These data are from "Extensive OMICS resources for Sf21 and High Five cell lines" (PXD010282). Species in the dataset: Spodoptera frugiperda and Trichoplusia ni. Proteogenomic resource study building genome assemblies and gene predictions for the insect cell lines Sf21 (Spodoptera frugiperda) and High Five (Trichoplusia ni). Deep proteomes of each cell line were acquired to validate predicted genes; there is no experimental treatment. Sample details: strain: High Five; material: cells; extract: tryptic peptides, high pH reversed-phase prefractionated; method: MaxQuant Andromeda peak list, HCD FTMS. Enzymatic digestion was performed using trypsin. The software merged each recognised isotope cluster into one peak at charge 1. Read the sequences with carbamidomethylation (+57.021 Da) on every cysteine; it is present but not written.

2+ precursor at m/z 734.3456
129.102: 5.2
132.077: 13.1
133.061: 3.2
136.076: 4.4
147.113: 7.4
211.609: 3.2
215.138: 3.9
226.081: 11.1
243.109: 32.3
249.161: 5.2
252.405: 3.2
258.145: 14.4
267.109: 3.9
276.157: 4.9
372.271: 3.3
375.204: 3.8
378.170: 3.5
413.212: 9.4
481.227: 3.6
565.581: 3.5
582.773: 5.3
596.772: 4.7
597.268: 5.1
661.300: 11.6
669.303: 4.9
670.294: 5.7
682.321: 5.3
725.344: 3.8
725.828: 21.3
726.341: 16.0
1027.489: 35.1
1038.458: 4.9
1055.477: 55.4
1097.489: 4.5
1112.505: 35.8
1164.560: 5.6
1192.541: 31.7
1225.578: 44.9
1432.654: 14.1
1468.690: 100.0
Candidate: NQLSNEISFHEK plus a sodium ion in place of a proton (+21.982 Da), site not determined (uncertain, 40%)
Measured neutral mass: 1466.677 Da
Fragment ions: 1055.477: b(9), 1225.578: y(10), 1112.505: y(9), 1027.489: a(9), 243.109: b(2), 1192.541: b(10), 725.828: precursor-NH3^2+, 258.145: y(2)-H2O, 661.300: b(11)^2+, 226.081: b(2)-NH3, 413.212: y(3), 147.113: y(1), 129.102: y(1)-H2O, 1038.458: b(9)-NH3, 276.157: y(2), 596.772: b(10)^2+, 267.109: internal HE, 725.344: precursor-H2O^2+